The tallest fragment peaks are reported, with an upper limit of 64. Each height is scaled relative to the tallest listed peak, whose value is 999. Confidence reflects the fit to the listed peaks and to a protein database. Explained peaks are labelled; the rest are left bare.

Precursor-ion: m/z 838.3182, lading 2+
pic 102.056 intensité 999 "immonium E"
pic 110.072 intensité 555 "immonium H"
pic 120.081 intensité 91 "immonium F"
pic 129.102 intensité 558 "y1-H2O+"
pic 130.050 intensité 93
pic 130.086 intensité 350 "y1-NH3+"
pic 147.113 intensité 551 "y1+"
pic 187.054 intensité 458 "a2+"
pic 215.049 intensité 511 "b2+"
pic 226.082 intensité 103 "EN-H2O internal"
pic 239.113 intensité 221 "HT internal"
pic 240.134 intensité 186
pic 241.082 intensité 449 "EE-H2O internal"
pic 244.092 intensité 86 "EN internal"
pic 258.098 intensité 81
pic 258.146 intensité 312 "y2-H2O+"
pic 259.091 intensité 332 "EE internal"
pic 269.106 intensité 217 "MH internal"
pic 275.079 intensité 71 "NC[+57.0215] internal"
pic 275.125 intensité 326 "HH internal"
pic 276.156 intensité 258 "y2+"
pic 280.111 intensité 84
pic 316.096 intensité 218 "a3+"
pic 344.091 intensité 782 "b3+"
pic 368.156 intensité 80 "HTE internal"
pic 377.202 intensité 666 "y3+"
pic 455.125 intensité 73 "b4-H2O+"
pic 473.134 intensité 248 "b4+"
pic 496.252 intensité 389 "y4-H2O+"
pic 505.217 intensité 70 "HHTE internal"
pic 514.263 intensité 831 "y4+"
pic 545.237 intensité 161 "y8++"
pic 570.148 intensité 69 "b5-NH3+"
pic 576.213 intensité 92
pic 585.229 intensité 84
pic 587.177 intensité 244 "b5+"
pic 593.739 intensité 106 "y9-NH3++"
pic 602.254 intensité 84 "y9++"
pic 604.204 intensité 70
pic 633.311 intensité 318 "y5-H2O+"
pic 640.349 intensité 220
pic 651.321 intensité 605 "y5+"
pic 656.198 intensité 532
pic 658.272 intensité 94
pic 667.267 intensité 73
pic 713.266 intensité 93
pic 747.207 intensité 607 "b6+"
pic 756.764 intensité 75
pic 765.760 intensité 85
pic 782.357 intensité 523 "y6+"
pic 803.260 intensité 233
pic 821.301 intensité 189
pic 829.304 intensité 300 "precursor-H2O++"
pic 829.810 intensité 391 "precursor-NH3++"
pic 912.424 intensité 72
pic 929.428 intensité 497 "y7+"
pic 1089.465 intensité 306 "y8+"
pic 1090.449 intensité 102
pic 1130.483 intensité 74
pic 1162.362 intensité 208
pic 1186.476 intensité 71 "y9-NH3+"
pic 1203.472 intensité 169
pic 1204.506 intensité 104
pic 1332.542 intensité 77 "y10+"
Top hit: C[+39.9949]AEENC[+57.0215]FMHHTEK
Certainty: medium
Measured neutral mass: 1674.622 Da

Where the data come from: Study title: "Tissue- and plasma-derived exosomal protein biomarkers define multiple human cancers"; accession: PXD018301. Species listed for the study: Homo sapiens and Mus musculus. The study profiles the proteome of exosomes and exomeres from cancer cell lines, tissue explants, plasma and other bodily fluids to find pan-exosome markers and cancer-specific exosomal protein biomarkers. Conditions of this sample: material: exosomes from cell culture supernatant; extract: sequential ultracentrifugation, tryptic digest. The digesting enzyme was trypsin. MS2 fragmentation method: HCD.